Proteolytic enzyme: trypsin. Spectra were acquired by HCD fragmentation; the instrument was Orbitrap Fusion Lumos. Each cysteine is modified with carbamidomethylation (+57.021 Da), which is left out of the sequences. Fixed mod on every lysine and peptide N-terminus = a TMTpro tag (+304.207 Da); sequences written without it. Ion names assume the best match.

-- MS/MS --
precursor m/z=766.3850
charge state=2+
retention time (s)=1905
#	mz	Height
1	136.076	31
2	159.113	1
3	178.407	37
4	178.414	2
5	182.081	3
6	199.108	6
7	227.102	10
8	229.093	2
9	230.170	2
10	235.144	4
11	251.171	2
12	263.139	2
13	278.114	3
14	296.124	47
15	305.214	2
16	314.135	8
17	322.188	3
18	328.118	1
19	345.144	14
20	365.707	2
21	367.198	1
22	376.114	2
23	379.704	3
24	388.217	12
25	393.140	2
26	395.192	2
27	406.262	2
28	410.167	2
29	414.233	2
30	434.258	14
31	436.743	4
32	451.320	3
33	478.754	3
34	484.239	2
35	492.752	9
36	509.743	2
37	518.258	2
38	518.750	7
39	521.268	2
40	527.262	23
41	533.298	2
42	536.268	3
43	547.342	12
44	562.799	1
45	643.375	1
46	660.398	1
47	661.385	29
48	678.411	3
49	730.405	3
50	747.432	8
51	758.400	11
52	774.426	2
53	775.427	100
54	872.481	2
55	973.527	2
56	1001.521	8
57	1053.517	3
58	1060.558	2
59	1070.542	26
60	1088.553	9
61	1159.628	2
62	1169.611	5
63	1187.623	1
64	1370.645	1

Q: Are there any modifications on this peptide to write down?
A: Nope.

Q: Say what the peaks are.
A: 182.081 y1 +Y, 345.144 y2 +Y, 434.258 b1 +E, 547.342 b2 +I, 661.385 b3 +N, 775.427 b4 +N, 872.481 b5 +P, 1001.521 b6 +E, 1088.553 b7 +S, 1187.623 b8 +V, 643.375 b3-H2O, 758.400 b4-NH3, 1070.542 b7-H2O, 1169.611 b8-H2O, 406.262 a1, 747.432 a4, 973.527 a6, 1060.558 a7, 1159.628 a8, 199.108 PE-CO internal, 227.102 PE internal, 229.093 NN internal, 235.144 VY-CO internal, 263.139 VY internal, 296.124 PES-H2O internal, 314.135 PES internal, 136.076 imm. Y, 305.214 intact tag

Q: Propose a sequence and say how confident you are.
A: EINNPESVYY [confident, 99%]

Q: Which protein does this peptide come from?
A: Deoxyhypusine synthase (DHPS, P49366), residues 213 to 222.